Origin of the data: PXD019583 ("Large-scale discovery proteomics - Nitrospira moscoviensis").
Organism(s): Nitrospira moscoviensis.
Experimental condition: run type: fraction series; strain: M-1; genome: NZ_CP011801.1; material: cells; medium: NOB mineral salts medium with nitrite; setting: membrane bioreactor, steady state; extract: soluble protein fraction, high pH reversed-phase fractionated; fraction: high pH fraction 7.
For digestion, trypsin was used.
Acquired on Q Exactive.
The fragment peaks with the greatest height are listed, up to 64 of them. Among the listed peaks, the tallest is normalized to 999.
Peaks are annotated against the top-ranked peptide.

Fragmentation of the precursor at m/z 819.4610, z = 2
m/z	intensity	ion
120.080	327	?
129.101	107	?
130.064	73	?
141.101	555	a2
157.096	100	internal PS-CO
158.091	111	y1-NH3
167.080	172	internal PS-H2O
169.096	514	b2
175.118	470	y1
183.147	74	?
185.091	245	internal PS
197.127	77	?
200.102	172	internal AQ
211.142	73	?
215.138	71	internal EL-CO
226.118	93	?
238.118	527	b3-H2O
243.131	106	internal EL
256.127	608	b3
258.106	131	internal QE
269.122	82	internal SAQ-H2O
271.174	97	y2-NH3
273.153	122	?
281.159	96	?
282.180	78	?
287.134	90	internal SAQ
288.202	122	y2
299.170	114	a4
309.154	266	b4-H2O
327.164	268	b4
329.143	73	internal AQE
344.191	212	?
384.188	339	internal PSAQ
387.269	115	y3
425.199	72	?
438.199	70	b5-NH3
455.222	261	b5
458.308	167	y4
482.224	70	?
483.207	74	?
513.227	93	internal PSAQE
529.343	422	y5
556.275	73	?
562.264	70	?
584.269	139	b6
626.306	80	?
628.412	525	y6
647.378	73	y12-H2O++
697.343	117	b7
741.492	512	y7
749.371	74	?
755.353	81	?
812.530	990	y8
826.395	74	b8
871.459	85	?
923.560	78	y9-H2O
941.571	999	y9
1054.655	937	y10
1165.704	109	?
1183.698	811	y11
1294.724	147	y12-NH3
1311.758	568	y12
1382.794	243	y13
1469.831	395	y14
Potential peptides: {"APSAQELEAIVAAVLR": "99%"}
Mods: none
Explained intensity: 86%
Backbone bonds with an ion: 14 of 15
Source protein: GatB/YqeY domain-containing protein (NITMOv2_1125, A0A0K2G9A9)
Residues: 93-108
Species: Nitrospira moscoviensis